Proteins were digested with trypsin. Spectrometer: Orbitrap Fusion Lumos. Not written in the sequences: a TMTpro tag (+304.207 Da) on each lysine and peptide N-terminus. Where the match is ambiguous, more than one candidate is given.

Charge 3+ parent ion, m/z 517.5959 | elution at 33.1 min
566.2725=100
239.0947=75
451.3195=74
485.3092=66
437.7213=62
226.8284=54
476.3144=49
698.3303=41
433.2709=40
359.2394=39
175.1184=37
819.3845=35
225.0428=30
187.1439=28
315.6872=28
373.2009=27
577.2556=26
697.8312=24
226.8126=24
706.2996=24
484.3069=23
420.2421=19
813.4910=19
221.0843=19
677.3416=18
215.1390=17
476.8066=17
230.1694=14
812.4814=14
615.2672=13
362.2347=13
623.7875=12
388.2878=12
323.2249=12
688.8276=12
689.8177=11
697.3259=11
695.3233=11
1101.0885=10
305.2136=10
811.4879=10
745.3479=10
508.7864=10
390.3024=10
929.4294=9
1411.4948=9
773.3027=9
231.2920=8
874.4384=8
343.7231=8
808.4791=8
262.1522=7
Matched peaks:
y1 +R: 175.1184
y3 +AL: 359.2394
y5++ +RD: 315.6872
y6++ +D: 373.2009
y7 +E: 874.4384
y7++: 437.7213
y10++ +AAD: 566.2725
b1 +N(deam): 420.2421
b4 +AAD: 677.3416
b10++: 688.8276
cleaved tag: 305.2136
Assignment: N(deam)AADEDRDALR
Match probability: 0.99
Alternative assignments: none
Precursor mass error: +0.1 ppm | Intensity explained: 28% | Bonds covered: 6 of 10